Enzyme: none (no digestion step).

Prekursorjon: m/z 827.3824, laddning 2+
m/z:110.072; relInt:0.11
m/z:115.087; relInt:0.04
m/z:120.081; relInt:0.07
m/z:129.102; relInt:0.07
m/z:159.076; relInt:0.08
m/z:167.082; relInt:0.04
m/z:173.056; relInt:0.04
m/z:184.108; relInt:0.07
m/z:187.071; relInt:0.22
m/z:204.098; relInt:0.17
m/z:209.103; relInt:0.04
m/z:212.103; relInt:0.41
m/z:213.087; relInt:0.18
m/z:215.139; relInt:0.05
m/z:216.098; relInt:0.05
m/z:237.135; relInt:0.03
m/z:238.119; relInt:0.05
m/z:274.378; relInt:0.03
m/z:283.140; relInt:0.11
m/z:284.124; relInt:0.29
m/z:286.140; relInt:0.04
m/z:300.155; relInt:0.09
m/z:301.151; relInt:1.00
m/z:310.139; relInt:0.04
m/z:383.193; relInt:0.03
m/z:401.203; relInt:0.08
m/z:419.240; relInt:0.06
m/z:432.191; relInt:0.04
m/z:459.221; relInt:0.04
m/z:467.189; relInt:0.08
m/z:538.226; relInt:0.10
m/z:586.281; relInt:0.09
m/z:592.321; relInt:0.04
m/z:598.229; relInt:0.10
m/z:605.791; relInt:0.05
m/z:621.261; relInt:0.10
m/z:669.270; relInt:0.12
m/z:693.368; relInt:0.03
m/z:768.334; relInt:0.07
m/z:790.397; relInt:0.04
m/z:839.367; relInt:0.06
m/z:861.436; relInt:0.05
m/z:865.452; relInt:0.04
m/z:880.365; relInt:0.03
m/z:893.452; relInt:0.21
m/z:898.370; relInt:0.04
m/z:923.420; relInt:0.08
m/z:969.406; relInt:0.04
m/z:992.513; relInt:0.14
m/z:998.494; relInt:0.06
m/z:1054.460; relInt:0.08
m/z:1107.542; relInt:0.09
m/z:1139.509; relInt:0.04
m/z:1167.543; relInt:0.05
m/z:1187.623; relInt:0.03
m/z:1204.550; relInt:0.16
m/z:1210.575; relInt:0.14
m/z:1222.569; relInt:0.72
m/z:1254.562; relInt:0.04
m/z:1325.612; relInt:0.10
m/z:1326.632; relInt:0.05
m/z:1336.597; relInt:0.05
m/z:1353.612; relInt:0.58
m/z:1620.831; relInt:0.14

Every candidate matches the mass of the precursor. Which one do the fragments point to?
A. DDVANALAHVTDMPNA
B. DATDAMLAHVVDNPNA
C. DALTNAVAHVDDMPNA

C
Matched b and y ions: 6 for A, 4 for B and 15 for C.

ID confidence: secure
Assigned peaks:
110.072,imm. H
159.076,a2
184.108,internal-PN-CO
187.071,b2
204.098,y2
209.103,internal-AH
212.103,internal-PN
215.139,internal-LT
216.098,internal-TN
237.135,internal-HV
283.140,y3-H2O
284.124,y3-NH3
300.155,b3
301.151,y3
383.193,b4-H2O
401.203,b4
432.191,y4
467.189,internal-HVDD
586.281,b6
865.452,a9
880.365,y8-H2O
893.452,b9
898.370,y8
969.406,y9
992.513,b10
1107.542,b11
1139.509,y11
1204.550,b12-H2O
1222.569,b12
1325.612,a13
1336.597,b13-NH3
1353.612,b13